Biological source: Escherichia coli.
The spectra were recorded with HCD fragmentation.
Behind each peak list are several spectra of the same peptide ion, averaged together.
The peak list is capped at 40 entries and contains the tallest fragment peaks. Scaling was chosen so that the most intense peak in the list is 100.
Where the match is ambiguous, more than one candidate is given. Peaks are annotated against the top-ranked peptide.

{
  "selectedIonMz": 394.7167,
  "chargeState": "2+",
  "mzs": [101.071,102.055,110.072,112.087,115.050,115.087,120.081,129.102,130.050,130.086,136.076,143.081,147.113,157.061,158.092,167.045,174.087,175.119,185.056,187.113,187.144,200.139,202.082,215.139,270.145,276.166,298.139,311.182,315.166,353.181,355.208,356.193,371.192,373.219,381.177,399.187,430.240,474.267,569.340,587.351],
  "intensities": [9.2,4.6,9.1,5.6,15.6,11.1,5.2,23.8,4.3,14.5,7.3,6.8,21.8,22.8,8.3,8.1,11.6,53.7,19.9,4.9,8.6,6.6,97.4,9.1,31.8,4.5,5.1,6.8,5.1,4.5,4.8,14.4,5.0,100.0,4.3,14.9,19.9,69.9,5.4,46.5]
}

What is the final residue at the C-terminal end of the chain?
Arginine, written R.

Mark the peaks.
ion	m/z
R-NH3 immonium	112.087
y1-NH3+	158.092
a2+	174.087
y1+	175.119
b2-NH3+	185.056
internal IT-CO	187.144
b2+	202.082
internal IT	215.139
y2+	276.166
b3-NH3+	298.139
b3+	315.166
y3-H2O+	355.208
y3-NH3+	356.193
y3+	373.219
b4-NH3+	399.187
y4+	474.267
y5-H2O+	569.340
y5+	587.351

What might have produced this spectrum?
SNITPTR
Match confidence: 0.99

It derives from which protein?
Acetyl-coenzyme A carboxylase carboxyl transferase subunit beta (accD, P0A9Q5), residues 9 to 15.

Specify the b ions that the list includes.
b2 and b3.